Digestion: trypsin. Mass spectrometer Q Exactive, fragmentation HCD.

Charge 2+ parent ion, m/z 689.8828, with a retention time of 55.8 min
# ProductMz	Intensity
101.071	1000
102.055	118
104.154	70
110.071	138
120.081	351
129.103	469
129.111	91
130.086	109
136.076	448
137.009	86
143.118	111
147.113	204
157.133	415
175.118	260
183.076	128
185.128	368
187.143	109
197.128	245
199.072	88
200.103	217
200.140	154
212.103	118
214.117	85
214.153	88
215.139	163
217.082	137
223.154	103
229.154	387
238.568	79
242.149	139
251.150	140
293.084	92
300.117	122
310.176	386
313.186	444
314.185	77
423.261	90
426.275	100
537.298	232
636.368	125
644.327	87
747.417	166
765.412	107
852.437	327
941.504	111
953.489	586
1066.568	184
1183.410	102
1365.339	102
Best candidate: LAQLTSEVNLYK (prob. 99%)
Formula: C62H103N15O20
Theoretical neutral mass: 1377.7504 Da
Bond coverage: 10 of 11
Precursor neutral mass: 1377.751 Da
Residues whose order the peaks leave open: L1-A2
Ions assigned:
147.11 → y1
310.18 → y2
423.26 → y3
537.30 → y4
636.37 → y5
765.41 → y6
852.44 → y7
953.49 → y8
1066.57 → y9
185.13 → b2
313.19 → b3
426.28 → b4
129.10 → y1-H2O
130.09 → y1-NH3
157.13 → a2
187.14 → int(LT-CO)
197.13 → int(LT-H2O)
199.07 → int(SE-H2O)
200.10 → int(AQ)
214.12 → int(VN)
214.15 → int(QL-CO)
215.14 → int(LT)
217.08 → int(SE)
242.15 → int(QL)
101.07 → Q immonium
102.06 → E immonium
136.08 → Y immonium